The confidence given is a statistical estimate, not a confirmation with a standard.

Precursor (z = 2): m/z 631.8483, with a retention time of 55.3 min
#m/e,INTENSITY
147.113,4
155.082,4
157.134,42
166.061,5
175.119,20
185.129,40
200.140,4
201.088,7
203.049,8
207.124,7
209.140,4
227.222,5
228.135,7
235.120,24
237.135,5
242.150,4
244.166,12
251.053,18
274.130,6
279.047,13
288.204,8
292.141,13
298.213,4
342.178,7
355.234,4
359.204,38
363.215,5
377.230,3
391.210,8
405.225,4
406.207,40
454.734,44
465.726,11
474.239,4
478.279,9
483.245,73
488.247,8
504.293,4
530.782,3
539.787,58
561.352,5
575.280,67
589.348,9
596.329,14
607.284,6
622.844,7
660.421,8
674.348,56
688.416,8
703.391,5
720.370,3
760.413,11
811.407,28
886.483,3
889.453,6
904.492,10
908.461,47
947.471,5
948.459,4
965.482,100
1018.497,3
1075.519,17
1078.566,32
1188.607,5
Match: ALIGPHVSEPSR (high)
Modifications: none
Calculated monoisotopic mass: 1261.6779 Da
Explained intensity: 82%
From protein: glycogenin glucosyltransferase (gyg1a, Q803Q1)
Residues: 37-48
Assignments:
m/z 965.482: y9
m/z 483.245: y9(2+)
m/z 575.280: y5
m/z 539.787: y10(2+)
m/z 674.348: y6
m/z 908.461: y8
m/z 454.734: y8(2+)
m/z 157.134: a2
m/z 406.207: y7(2+)
m/z 185.129: b2
m/z 359.204: y3
m/z 1078.566: y10
m/z 811.407: y7
m/z 235.120: PH internal
m/z 175.119: y1
m/z 596.329: y11(2+)
m/z 292.141: GPH internal
m/z 904.492: b9
m/z 589.348: b6
m/z 488.247: y4
m/z 391.210: GPHV internal
m/z 688.416: b7
m/z 660.421: a7
m/z 342.178: y3-17
m/z 207.124: PH-28 internal
m/z 622.844: p-18(2+)
m/z 237.135: HV internal
m/z 561.352: a6
m/z 947.471: y9-18
m/z 474.239: y9-18(2+)
m/z 948.459: y9-17
m/z 355.234: b4
m/z 155.082: GP internal
m/z 298.213: b3
m/z 209.140: HV-28 internal
m/z 405.225: IGPH internal
m/z 886.483: b9-18
m/z 530.782: y10-18(2+)

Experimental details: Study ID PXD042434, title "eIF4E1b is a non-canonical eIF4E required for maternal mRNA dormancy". Origin (species): Danio rerio. Cleavage enzyme: trypsin. Tandem mass spectra were obtained by HCD.